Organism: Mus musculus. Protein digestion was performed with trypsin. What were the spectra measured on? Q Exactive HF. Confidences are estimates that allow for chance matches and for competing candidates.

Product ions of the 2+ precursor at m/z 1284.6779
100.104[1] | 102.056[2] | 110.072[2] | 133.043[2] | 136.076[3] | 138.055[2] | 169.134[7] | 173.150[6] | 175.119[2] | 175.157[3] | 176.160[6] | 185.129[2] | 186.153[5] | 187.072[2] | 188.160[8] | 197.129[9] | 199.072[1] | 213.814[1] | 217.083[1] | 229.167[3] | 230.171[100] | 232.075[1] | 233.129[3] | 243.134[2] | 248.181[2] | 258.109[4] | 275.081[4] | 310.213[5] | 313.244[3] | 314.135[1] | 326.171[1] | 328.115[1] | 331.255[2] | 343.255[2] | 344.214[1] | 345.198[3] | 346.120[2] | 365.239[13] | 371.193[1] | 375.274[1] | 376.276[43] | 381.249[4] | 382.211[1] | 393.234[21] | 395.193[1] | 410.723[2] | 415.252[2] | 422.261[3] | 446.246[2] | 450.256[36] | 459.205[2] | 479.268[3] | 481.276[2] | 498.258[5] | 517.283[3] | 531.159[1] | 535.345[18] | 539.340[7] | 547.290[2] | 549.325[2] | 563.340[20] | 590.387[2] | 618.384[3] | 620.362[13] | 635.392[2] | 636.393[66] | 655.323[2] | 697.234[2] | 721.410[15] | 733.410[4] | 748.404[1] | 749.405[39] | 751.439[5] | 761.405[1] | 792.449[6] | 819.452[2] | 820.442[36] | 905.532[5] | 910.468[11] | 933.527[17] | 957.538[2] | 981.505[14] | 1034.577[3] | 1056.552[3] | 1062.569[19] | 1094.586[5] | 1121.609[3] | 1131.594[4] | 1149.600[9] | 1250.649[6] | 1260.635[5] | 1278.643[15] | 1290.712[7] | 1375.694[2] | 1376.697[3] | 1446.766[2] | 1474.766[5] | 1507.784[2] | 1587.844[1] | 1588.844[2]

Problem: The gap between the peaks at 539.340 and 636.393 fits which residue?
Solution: That is a gap of 97.053, so it matches proline (P) (residue mass 97.053).

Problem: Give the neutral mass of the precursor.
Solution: Evaluating 2 × (m/z − 1.00728) gives 2567.341 Da.

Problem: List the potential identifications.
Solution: (tmt)-YGIGEALESEPVIAC(cam)NPYK(tmt) 0.99

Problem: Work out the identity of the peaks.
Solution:
m/z 230.171: cleaved tag
m/z 636.393: y3
m/z 376.276: y1
m/z 749.405: b5
m/z 450.256: b2
m/z 820.442: b6
m/z 393.234: b1
m/z 563.340: b3
m/z 1062.569: b8
m/z 535.345: a3
m/z 933.527: b7
m/z 1278.643: b10
m/z 721.410: a5
m/z 981.505: y6
m/z 365.239: a1
m/z 620.362: b4
m/z 910.468: y5
m/z 1149.600: b9
m/z 197.129: int. PV
m/z 539.340: y2
m/z 169.134: int. PV-28
m/z 1290.712: y9
m/z 792.449: a6
m/z 1250.649: a10
m/z 1094.586: y7
m/z 1260.635: b10-18
m/z 310.213: int. PVI
m/z 905.532: a7
m/z 1474.766: b12
m/z 733.410: y4-17
m/z 381.249: int. PVIA
m/z 258.109: int. GEA
m/z 275.081: int. C(cam)N
m/z 1131.594: b9-18
m/z 618.384: y3-18
m/z 1034.577: a8
m/z 422.261: a2
m/z 136.076: Y immonium
m/z 1121.609: a9
m/z 1376.697: b11 13C
m/z 1375.694: b11
m/z 185.129: int. AL
m/z 102.056: E immonium
m/z 655.323: int. PVIAC(cam)N
m/z 1446.766: a12
m/z 243.134: int. LE
m/z 346.120: int. AC(cam)N
m/z 1588.844: b13 13C
m/z 187.072: int. GE
m/z 459.205: int. IAC(cam)N
m/z 133.043: C(cam) immonium
m/z 217.083: int. ES
m/z 199.072: int. ES-18
m/z 314.135: int. SEP
m/z 326.171: int. EPV
m/z 371.193: int. IGEA
m/z 232.075: int. AC(cam)
m/z 1587.844: b13

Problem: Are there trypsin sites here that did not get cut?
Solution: No missed sites.

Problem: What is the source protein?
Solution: Titin (Ttn, A2ASS6), residues 26671 to 26689.

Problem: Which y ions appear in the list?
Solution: y1, y2, y3, y5, y6, y7 and y9.

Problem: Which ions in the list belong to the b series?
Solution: b1, b2, b3, b4, b5, b6, b7, b8, b9, b10, b11, b12 and b13.